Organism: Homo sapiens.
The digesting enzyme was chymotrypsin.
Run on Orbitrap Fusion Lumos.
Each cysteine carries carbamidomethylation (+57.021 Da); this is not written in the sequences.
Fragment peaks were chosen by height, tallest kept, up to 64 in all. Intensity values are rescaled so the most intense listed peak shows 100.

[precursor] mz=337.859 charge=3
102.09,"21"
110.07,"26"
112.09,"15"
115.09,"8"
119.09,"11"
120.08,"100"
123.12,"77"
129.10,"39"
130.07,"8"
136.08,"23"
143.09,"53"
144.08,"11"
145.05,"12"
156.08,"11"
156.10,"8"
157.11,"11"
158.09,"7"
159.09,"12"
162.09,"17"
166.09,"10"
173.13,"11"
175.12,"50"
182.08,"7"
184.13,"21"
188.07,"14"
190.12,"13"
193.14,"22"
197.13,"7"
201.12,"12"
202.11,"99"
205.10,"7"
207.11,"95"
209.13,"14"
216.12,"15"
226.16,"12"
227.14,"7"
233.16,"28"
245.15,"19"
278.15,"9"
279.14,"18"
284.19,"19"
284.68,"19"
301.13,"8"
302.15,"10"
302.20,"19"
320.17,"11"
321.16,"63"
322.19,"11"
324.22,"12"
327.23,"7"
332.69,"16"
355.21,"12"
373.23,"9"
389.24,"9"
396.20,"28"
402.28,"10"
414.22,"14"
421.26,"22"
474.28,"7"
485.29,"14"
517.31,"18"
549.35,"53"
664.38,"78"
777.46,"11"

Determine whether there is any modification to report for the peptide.
Negative.

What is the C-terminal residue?
Residue: phenylalanine (F).

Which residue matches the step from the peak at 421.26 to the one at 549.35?
The step is 128.09; lysine (K) has residue mass 128.09 and matches it.

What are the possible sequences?
SFIDKVRF
ID confidence: near certain, 99%

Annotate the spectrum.
* 112.09 = imm R-NH3
* 120.08 = imm F
* 166.09 = y1
* 207.11 = a2
* 322.19 = y2
* 332.69 = y5++
* 389.24 = y6++
* 421.26 = y3
* 549.35 = y4
* 664.38 = y5
* 777.46 = y6